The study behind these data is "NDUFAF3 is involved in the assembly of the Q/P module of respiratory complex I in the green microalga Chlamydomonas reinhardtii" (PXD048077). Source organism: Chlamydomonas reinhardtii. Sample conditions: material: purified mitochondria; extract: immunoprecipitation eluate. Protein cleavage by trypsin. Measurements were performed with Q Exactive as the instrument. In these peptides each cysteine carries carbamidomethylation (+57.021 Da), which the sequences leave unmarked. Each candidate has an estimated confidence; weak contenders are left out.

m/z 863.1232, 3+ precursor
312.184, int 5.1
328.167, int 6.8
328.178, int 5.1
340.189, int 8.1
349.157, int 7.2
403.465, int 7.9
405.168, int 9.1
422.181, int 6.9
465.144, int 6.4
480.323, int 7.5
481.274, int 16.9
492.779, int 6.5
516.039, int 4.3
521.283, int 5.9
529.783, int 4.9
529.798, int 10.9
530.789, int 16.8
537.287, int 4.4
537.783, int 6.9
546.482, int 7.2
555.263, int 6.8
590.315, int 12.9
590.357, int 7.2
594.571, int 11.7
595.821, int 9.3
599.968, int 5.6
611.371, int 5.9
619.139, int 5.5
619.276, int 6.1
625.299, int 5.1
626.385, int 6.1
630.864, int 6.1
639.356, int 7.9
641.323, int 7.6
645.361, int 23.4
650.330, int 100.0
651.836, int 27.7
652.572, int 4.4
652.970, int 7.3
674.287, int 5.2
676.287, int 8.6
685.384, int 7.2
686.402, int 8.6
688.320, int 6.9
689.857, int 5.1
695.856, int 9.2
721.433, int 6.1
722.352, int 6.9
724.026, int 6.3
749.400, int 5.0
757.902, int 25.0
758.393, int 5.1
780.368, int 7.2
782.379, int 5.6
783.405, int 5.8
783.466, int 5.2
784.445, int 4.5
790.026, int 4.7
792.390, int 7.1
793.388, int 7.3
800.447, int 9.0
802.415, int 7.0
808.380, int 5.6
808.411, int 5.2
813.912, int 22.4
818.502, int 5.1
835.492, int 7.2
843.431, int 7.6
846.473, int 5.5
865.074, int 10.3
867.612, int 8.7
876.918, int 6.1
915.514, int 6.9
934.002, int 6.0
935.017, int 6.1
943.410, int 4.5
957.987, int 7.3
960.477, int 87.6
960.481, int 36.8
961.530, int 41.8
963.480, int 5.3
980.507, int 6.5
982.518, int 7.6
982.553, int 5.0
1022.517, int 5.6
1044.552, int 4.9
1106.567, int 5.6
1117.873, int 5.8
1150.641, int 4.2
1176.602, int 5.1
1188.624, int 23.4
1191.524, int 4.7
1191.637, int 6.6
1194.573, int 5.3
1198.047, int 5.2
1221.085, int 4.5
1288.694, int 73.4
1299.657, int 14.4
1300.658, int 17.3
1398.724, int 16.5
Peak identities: y12++ (650.33); y9 (960.48); b12 (1288.69); b9 (961.53); b14++ (757.90); y15++ (813.91); y12 isotope (1300.66); b9++ (481.27); y13 (1398.72); y12 (1299.66); y5 (590.32); b10++ (529.80); int. PEL (340.19); y12-H2O++ (641.32); y7 isotope (793.39); b7 (685.38); y7 (792.39); int. PMV (328.17); b18++ (934.00); b10-NH3++ (521.28); b14-NH3++ (749.40); y10++ (537.29)
Putative peptide: KGDAVTIYLPMVPELPAAMLACAR (high)
Calculated monoisotopic mass: 2586.3372 Da | Matched intensity: 46% | Cleavages seen: 10 of 23 | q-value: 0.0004 | From protein: Acetyl-coenzyme A synthetase (CHLRE_07g353450v5, A8JFR9) | Organism: Chlamydomonas reinhardtii | Precursor neutral mass: 2586.348 Da | Order taken from the database: K1-I7, Y8-L9, P13-E14, P16-A17, L20-R24